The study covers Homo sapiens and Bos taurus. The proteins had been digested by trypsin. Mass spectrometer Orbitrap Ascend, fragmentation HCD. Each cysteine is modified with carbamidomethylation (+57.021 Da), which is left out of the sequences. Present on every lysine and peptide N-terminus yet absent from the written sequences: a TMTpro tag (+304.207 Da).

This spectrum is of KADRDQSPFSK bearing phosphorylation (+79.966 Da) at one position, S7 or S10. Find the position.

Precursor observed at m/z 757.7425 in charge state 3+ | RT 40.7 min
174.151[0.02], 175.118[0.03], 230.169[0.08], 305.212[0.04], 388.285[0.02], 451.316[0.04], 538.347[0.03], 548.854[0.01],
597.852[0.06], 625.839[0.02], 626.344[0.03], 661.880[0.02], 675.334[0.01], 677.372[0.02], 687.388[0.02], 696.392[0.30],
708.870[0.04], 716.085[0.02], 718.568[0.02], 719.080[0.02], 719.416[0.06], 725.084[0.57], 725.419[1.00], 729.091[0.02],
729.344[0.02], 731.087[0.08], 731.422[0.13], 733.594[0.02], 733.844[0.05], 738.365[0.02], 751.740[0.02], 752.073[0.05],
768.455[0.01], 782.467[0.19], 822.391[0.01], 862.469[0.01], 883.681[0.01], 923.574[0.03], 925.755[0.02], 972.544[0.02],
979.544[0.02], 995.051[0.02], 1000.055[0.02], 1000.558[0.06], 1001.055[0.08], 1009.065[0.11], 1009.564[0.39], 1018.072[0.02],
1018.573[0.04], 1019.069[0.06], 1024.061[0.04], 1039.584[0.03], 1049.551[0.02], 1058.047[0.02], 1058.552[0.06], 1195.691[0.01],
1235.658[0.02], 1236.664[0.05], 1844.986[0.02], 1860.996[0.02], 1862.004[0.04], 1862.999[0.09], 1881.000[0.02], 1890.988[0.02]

With the modification at S7, the peptide reads KADRDQS[Phospho]PFSK. There is a fit between y2 at 538.347 and y4 at 782.467 and S7, and none between y2 at 538.347 and y4 at 782.467 and S10.

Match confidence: confident
Peak identities: {"y1": 451.32, "y2": 538.35, "y4": 782.47, "b3": 923.57, "b5++": 597.85, "b6++": 661.88, "y6-H3PO4": 979.54, "y8-H3PO4++": 625.84, "b7-H3PO4++": 696.39, "p-H3PO4+++": 725.08, "p-H2O+++": 751.74, "p-NH3+++": 752.07, "whole tag": 305.21, "p-H3PO4+++ iso1": 725.42}